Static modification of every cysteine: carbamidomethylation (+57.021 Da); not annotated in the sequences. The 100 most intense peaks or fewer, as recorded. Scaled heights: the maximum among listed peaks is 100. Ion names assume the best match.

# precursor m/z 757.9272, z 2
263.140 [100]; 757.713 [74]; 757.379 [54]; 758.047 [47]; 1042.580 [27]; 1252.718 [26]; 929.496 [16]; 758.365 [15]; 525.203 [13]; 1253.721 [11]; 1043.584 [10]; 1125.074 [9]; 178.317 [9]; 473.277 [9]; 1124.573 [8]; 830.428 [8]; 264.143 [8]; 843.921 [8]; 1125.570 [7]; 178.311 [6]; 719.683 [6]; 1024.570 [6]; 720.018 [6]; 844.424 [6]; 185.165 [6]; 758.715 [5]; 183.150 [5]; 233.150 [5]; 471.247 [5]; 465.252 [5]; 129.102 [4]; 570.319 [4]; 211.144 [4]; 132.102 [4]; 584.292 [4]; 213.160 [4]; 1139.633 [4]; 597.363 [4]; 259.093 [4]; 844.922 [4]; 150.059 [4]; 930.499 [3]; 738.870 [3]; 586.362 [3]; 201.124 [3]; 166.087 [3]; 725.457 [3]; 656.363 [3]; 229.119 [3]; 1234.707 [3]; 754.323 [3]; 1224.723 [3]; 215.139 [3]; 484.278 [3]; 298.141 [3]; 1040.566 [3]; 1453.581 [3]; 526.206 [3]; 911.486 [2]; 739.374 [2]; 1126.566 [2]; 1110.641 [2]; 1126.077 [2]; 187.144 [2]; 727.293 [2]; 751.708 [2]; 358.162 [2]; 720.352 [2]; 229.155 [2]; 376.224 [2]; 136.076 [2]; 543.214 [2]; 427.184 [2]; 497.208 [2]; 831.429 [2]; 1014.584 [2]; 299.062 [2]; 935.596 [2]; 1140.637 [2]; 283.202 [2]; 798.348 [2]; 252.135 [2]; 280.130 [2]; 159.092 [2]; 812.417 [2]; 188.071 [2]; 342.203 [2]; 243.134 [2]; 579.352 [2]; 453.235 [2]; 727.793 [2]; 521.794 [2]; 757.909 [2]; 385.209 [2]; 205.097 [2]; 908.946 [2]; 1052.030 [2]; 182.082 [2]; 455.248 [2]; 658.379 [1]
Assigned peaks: 166.09 [y1], 183.15 [int. LP-CO], 185.17 [int. VL-CO], 201.12 [int. TV], 211.14 [int. LP], 213.16 [int. VL], 263.14 [y2], 264.14 [y2 isotope], 376.22 [y3], 385.21 [int. PSTV], 465.25 [b9 2+], 473.28 [y4], 484.28 [int. PSTVV], 521.79 [b10 2+], 570.32 [b11 2+], 586.36 [y5], 597.36 [int. PSTVVL], 812.42 [b8-H2O], 830.43 [b8], 831.43 [b8 isotope], 911.49 [b9-H2O], 929.50 [b9], 930.50 [b9 isotope], 1014.58 [a10], 1024.57 [b10-H2O], 1042.58 [b10], 1043.58 [b10 isotope], 1139.63 [b11], 1140.64 [b11 isotope], 1224.72 [a12], 1234.71 [b12-H2O], 1252.72 [b12], 1253.72 [b12 isotope]
Suggested sequence: STEKPSTVVLPLPF - 0.99
PTMs: none
Formula: C71H115N15O21
Calculated monoisotopic mass: 1513.8392 Da
Precursor error: +0.4 ppm
Share of listed intensity explained: 42%
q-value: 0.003
Protein: Podocin (NPHS2, Q9NP85)
Species: Homo sapiens
Order not fixed by the main ion series: S1-V8

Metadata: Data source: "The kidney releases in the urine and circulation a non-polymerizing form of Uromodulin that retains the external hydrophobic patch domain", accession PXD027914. Species: Homo sapiens. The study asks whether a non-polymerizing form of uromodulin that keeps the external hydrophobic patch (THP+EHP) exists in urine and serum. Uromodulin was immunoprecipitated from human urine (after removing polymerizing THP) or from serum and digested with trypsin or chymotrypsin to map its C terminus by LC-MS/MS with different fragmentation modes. Sample details: method: Orbitrap Fusion Lumos, chymotrypsin digest, EThcD. The peptides result from digestion with chymotrypsin. Note that fragmentation was by HCD.